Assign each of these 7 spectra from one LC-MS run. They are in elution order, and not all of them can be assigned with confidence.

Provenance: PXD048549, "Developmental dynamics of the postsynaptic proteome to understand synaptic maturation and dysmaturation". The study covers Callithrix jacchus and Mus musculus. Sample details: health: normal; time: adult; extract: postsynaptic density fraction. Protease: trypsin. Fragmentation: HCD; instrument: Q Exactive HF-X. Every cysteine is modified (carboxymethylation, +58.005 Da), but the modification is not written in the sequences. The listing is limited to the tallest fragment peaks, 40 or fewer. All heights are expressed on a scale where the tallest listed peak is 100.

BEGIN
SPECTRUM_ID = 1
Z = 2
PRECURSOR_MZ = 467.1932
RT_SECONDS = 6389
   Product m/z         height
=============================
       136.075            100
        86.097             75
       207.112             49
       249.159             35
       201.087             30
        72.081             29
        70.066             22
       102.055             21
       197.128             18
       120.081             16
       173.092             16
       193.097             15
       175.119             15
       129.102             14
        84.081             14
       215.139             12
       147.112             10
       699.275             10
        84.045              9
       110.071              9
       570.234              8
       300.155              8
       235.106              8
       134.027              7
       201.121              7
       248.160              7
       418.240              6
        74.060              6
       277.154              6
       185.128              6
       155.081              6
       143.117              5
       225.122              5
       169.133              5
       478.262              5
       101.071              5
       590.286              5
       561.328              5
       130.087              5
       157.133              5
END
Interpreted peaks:
y1 +R	175.12
y4 +YCA	570.23
y5 +E	699.28
b2 +SF	235.11
a2	207.11
imm(E-H2O)	84.05
imm(E)	102.06
imm(F)	120.08
imm(Y)	136.08
Best hit: SFEYCAR
Probability: 40%
Also possible: another sequence or form, 60%

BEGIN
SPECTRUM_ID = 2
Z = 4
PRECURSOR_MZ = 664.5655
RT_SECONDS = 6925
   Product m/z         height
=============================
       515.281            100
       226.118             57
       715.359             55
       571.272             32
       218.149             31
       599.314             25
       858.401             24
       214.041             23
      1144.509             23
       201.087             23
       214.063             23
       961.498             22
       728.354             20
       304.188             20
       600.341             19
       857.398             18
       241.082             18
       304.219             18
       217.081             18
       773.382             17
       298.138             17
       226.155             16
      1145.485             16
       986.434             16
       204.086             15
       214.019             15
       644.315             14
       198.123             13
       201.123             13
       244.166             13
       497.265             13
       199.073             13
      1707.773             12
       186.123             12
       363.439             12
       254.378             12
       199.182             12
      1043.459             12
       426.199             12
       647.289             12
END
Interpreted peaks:
y2 +AK	218.15
y5 +PAE	515.28
y6 +E	644.32
y7 +A	715.36
b7	599.31
b8 +E	728.35
b9 +E	857.40
b10 +E	986.43
b11 +G	1043.46
b12 +T	1144.51
y2-NH3	201.12
y5-H2O	497.27
internal PQ-CO	198.12
internal AE	201.09
internal ES	217.08
internal PQ	226.12
internal PK	226.16
internal AEP	298.14
internal EPQA	426.20
internal PKESE	571.27
b9 13C	858.40
Best hit: KAEGAAAEEEGTPKESEPQAEPAEAK via the M+1 peak
Probability: 85%
Also possible: another sequence or form, 15%

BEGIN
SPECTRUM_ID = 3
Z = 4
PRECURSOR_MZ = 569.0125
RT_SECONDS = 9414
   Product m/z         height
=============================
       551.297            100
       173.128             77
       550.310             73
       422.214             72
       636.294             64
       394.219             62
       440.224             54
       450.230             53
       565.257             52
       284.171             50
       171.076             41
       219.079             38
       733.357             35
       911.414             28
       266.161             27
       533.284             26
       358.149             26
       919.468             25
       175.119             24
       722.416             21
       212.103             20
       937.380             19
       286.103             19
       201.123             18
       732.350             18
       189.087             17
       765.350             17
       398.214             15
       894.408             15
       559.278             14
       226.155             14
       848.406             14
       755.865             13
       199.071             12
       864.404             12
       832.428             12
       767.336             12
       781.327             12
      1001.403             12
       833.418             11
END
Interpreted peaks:
y1 +R	175.12
y7	911.41
y12^2	755.87
y14^2 +GQ	848.41
b2 +SI	201.12
a2	173.13
Best hit: SICSQGQWSTPKPHCQVNR via the M+1 peak
Probability: 85%
Also possible: another sequence or form, 15%

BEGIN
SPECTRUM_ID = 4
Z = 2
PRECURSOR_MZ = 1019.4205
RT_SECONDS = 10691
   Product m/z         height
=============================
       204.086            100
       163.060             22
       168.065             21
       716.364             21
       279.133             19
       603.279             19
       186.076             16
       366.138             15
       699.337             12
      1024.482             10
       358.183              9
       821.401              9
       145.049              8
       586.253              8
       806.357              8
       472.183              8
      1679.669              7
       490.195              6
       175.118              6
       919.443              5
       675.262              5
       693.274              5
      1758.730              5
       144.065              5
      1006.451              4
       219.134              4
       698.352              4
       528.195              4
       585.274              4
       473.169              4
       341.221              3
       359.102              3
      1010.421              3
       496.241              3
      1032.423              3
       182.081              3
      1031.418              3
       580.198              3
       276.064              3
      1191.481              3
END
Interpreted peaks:
y1 +R	175.12
y8	1032.42
y13	1679.67
b4	358.18
b11	1191.48
prec-NH3^2	1010.42
Best hit: SGGRPEEYEGEYQ(+0.98)CFAR via the M+1 peak
Probability: 70%
Also possible: another sequence or form, 30%

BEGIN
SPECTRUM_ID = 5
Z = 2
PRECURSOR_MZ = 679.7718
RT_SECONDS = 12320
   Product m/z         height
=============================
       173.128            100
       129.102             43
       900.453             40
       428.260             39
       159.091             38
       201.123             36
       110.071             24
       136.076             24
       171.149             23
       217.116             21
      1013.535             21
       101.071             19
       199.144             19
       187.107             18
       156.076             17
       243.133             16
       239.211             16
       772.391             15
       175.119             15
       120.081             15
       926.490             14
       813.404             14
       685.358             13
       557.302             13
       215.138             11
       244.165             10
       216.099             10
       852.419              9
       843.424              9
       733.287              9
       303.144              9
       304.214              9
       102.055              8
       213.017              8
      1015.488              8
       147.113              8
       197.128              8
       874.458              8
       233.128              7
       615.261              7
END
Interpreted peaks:
y1 +H	156.08
y2 +F	303.14
y5 +WED	733.29
b2 +TV	201.12
a2	173.13
imm(E)	102.06
imm(H)	110.07
imm(F)	120.08
imm(Y)	136.08
imm(W)	159.09
Best hit: TVCTYWEDFH
Probability: 50%
Also possible: another sequence or form, 50%

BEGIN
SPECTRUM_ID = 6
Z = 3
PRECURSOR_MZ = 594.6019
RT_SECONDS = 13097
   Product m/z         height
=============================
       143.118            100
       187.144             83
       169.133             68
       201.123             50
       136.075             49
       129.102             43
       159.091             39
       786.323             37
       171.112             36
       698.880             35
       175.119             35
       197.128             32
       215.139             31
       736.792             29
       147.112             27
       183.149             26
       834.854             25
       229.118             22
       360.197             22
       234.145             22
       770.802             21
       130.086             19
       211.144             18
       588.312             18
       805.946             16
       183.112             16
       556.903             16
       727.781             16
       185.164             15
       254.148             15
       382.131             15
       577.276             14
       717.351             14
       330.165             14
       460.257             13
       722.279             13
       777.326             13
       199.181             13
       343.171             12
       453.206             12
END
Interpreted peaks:
y1 +R	175.12
y3 +AN	360.20
y5 +EV	588.31
y6 +E	717.35
b3 +VGW	343.17
a2	129.10
imm(W)	159.09
Best hit: VGWFPSDCLEEVANR via the M+2 peak
Probability: 60%
Also possible: another sequence or form, 40%

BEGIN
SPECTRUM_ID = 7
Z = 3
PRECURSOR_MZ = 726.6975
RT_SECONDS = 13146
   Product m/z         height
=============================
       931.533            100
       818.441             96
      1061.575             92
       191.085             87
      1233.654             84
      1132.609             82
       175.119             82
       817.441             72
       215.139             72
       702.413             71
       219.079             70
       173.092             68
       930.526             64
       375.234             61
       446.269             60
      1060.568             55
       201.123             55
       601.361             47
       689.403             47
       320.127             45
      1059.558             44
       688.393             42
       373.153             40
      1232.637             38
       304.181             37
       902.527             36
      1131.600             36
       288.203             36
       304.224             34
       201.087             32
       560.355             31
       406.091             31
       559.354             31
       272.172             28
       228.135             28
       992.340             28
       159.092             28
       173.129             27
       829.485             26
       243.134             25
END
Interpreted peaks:
y6	601.36
y7 +T	702.41
y9 +TV	902.53
b3 +CED	406.09
b9	992.34
Best hit: CEDVETAEGVALTVTGVAQVK via the M+1 peak
Probability: 85%
Also possible: another sequence or form, 15%